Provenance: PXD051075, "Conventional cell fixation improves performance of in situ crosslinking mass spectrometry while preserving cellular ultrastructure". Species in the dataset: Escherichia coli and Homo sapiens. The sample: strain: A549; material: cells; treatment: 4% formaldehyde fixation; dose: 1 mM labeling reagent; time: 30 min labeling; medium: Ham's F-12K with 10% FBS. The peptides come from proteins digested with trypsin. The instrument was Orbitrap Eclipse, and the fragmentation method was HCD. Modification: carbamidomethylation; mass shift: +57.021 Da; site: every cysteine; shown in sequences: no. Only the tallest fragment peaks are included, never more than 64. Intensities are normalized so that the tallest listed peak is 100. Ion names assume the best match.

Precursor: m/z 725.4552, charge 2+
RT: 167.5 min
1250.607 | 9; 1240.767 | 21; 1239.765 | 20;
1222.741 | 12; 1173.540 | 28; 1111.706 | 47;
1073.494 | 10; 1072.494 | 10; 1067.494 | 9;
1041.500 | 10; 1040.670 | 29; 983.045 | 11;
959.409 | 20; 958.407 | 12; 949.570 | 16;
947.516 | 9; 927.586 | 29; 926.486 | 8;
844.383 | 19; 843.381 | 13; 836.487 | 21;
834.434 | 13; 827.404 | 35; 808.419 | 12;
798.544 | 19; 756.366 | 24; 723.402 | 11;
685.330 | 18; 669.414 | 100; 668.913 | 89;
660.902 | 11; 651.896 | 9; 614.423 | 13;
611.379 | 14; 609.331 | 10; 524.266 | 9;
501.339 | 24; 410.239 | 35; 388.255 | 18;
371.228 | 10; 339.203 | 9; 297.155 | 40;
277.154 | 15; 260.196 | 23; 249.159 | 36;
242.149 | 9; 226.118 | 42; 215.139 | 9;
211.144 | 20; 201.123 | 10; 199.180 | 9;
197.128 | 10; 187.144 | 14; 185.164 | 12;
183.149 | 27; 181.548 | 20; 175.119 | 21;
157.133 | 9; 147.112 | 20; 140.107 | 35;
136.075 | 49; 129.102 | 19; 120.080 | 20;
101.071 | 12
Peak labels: 147.112: y1+; 260.196: y2+; 388.255: y3+; 501.339: y4+; 614.423: y5+; 798.544: y6+; 927.586: y7+; 1040.670: y8+; 1111.706: y9+; 1239.765: y10+; 668.913: y11++; 211.144: b2+; 339.203: b3+; 410.239: b4+; 836.487: b7+; 949.570: b8+; 129.102: y1-H2O+; 371.228: y3-NH3+; 1222.741: y10-NH3+; 611.379: y10-H2O++; 183.149: a2+; 297.155: PQA internal; 723.402: PQALEK[Propionyl] internal; 101.071: Q immonium; 669.414: y11++ isotope; 1240.767: y10+ isotope
Top hit: IPQALEK[Propionyl]ILQLK
How sure: 0.90
Modifications: propionylation on K7 | Monoisotopic mass: 1448.8967 Da | Mass error: -0.6 ppm | Intensity explained: 53% | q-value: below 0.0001 | From protein: Splicing factor 3B subunit 2 (SF3B2, Q13435) | Position in protein: 269-280 | Taxon: Homo sapiens | Observed mass: 1448.896 Da